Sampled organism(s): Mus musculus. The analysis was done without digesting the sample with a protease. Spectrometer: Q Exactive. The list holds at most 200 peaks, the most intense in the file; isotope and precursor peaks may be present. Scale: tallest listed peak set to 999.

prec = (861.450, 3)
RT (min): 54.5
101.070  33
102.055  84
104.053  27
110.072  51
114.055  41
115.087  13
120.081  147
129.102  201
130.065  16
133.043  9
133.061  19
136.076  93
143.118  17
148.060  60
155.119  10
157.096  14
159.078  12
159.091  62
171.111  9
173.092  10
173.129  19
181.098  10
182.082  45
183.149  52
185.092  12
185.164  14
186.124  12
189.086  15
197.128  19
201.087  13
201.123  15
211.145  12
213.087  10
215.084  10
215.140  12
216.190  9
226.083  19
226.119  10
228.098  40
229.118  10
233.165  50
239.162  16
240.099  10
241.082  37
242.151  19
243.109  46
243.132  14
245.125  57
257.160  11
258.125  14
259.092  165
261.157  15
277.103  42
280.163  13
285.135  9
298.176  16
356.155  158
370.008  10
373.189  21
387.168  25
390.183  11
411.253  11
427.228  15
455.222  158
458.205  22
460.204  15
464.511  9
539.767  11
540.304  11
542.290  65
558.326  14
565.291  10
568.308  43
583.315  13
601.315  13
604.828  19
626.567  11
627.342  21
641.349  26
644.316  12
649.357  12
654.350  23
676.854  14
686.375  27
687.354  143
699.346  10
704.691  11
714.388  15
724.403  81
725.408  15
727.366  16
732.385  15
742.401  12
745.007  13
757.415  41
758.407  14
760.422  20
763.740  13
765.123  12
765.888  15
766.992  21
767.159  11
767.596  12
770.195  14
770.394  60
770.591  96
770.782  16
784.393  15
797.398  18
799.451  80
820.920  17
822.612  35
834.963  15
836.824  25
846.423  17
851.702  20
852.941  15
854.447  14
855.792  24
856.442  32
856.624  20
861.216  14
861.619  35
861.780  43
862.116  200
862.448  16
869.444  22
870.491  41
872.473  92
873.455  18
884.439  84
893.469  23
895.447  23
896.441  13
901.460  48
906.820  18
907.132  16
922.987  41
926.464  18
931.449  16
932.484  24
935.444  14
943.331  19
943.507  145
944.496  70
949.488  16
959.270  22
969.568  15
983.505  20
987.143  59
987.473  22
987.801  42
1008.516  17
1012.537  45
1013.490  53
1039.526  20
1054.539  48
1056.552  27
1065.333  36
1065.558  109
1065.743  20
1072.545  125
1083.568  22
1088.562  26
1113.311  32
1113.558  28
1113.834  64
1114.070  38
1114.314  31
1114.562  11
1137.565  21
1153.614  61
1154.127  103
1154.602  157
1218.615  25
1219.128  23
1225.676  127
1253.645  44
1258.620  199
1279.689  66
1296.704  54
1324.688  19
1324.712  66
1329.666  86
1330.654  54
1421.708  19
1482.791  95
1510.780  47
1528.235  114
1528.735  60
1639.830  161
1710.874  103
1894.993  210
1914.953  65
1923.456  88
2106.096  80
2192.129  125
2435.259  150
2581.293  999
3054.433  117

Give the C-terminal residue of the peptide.
Glutamate, symbol E.

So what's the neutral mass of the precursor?
First m/z − 1.00728, then × 3: 2581.328 Da.

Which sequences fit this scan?
1. (+42.01)-ANQVIRC(+57.02)KAAVAWEAGKPLSIEE - 99%

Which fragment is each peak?
1258.620 y11 | 259.092 y2-18 | 1639.830 b14 | 356.155 b3 | 455.222 b4 | 1154.602 b10 | 2435.259 b22 | 943.507 y9 | 687.354 y6 | 1072.545 y10 | 1065.558 b9-18 | 1710.874 b15 | 1482.791 a13 | 872.473 y8 | 1329.666 y12 | 102.055 imm(E) | 884.439 b7 | 724.403 b6 | 2106.096 b19 | 1324.712 b12 | 542.290 b9^2+ | 159.091 imm(W) | 1153.614 b21^2+ | 148.060 y1 | 1054.539 y10-18 | 1510.780 b13 | 1012.537 b8 | 568.308 b5 | 277.103 y2 | 114.055 b1 | 228.098 b2 | 101.070 imm(Q) | 856.442 a7 | 1088.562 b20-17^2+ | 387.168 int. AWE | 654.350 b12-17^2+ | 458.205 int. AWEA | 1083.568 b9 | 627.342 b11^2+ | 1137.565 b10-17 | 242.151 int. AAV | 298.176 int. PLS | 725.408 b6 isotope | 427.228 a4 | 280.163 int. PLS-18 | 390.183 y3 | 257.160 int. AGK | 540.304 int. PLSIE | 133.043 imm(C(cam))